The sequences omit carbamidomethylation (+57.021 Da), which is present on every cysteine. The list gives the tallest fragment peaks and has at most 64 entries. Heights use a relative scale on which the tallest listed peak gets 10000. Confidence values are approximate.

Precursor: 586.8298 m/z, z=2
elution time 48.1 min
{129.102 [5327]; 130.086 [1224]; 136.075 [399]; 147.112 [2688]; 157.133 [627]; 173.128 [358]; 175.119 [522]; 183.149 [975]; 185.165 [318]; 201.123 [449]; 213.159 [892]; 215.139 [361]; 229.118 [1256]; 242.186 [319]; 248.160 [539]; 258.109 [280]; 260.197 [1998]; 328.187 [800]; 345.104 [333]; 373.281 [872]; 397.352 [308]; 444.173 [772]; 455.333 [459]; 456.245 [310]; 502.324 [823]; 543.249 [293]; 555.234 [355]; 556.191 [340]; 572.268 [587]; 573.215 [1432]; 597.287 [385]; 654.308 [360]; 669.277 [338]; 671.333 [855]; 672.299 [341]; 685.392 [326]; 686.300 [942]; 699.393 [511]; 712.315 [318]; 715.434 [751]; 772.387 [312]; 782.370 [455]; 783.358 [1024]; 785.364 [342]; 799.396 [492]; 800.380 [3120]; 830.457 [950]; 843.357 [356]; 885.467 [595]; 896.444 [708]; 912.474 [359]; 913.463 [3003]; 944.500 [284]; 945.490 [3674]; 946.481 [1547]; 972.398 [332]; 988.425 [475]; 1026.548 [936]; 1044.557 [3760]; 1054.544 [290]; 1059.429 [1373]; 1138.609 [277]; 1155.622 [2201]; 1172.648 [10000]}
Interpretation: KVN(deam)DNVEIIK
Certainty: 99%
Could also be: none found
Chemical formula: C51H89N13O18
Calculated mass: 1171.6449 Da
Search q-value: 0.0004
Source protein: Uncharacterized protein (g.37650, A0A1B6GP07)
Protein positions: 229-238
Precursor neutral mass: 1171.645 Da
Order not fixed by the main ion series: none
Interpreted peaks: 1172.648 precursor+ | 129.102 y1-H2O+ | 1044.557 y9+ | 945.490 y8+ | 800.380 b7+ | 913.463 b8+ | 147.112 y1+ | 260.197 y2+ | 229.118 int(VE) | 130.086 y1-NH3+ | 783.358 b7-NH3+ | 830.457 y7+ | 1026.548 b9+ | 373.281 y3+ | 671.333 b6+ | 502.324 y4+ | 444.173 int(VN(deam)DN) | 715.434 y6+ | 896.444 b8-NH3+ | 885.467 a8+ | 572.268 b5+ | 782.370 b7-H2O+ | 201.123 int(VE-CO) | 654.308 b6-NH3+ | 345.104 int(N(deam)DN) | 242.186 y2-H2O+ | 772.387 a7+ | 456.245 int(NVEI)

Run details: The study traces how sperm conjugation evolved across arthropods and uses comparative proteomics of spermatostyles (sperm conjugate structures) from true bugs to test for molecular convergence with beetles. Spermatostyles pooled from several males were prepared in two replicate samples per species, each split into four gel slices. Sample conditions: organism: Cuerna striata; material: spermatostyles (pooled from several males); extract: SDS-PAGE gel slice, in-gel tryptic digest; fraction: gel slice 2. The sample was digested using trypsin. For these measurements the instrument was Orbitrap Fusion Lumos.